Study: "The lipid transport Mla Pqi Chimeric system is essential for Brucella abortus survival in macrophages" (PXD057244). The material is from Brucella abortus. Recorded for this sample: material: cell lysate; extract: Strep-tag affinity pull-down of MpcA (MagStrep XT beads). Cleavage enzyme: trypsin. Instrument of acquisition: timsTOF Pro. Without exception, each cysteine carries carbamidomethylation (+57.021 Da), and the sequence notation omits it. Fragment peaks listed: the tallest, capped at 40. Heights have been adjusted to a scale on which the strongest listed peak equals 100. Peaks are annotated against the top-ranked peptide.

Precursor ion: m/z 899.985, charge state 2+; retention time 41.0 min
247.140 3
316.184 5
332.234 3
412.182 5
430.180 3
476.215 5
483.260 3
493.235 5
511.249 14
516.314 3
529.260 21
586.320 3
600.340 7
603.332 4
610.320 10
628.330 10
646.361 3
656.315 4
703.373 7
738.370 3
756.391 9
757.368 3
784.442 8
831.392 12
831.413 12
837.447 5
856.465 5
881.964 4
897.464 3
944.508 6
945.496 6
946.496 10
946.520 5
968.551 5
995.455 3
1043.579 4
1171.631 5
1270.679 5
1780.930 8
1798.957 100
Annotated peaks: b5-H2O 412.182 | b6-H2O 511.249 | y5 516.314 | b6 529.260 | y11^2 586.320 | b7-H2O 610.320 | b7 628.330 | b8-H2O 738.370 | b8 756.391 | y15^2 784.442 | y8 831.413 | b9-H2O 837.447 | y17^2 856.465 | y9 944.508 | b10 968.551 | y10 1043.579 | y11 1171.631 | y12 1270.679 | prec 1798.957
Top hit: SSGPTVVQVLEGENAIAK, 90%
Molecular formula: C77H131N21O28 | Monoisotopic mass: 1797.9472 Da | Explained intensity: 68% | Bonds covered: 8 of 17 | Protein match: Nucleoside diphosphate kinase (ndk, Q57E46) | Protein's organism: Brucella abortus